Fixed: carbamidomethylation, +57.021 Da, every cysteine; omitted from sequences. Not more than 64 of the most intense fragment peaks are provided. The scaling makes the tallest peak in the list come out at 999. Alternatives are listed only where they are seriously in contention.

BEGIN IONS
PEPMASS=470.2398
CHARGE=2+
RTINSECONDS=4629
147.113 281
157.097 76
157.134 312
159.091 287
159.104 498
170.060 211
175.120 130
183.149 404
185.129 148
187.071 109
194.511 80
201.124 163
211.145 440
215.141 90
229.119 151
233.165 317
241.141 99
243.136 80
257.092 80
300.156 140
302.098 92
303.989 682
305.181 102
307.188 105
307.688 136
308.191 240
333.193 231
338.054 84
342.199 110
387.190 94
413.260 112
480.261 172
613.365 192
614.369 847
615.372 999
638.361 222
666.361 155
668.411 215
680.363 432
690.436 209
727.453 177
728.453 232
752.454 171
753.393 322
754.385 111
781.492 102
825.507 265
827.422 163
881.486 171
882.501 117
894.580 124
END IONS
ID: WSSVFWK
Assignment confidence: 90%
Other candidates: none
PTMs: none
Elemental formula: C48H62N10O10
Theoretical neutral mass: 938.4650 Da
Precursor mass error: +0.0 ppm
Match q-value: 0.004
Protein match: Neurensin 1 (NRSN1, Q0VD08)
Location: 57-63
Taxon: Bos taurus
Measured neutral mass: 938.465 Da
Order not fixed by the main ion series: S3-V4
Annotation: {"y1": 147.113, "y2": 333.193, "y3": 480.261, "y5": 666.361, "y6": 753.393, "immonium W": 159.091}

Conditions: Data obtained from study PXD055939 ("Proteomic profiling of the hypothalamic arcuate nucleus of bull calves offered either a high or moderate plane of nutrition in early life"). The biological source of the sample is Bos taurus. Sample details: material: hypothalamic arcuate nucleus. The digestion used trypsin. The fragmentation method was HCD, and the measurements were made on Q Exactive HF.